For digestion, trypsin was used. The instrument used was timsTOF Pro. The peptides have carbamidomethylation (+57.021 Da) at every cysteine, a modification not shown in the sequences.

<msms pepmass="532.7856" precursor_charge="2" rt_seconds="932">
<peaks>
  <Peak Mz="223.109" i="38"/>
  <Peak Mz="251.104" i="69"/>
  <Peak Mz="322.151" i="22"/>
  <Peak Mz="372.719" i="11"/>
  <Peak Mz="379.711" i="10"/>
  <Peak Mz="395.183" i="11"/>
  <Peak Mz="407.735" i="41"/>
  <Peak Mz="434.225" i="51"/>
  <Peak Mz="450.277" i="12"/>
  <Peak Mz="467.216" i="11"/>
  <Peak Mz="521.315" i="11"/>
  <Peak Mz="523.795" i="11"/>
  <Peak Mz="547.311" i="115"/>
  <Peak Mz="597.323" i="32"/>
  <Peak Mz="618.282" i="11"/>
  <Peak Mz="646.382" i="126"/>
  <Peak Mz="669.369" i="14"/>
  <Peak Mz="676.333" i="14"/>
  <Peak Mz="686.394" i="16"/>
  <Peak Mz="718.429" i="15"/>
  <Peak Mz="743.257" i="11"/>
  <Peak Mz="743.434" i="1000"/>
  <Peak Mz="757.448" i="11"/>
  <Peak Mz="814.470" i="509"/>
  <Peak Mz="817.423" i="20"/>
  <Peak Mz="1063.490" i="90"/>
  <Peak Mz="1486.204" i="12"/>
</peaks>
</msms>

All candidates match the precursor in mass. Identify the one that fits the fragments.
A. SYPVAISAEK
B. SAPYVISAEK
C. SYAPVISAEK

The peptide is SYAPVISAEK (C). Matched b and y ions stand at 5 for A, 3 for B and 7 for C.

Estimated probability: 99%
Ion assignments:
223.11,a2
251.10,b2
407.74,y8(2+)
434.23,y4
547.31,y5
597.32,int PVISAE
646.38,y6
743.43,y7
814.47,y8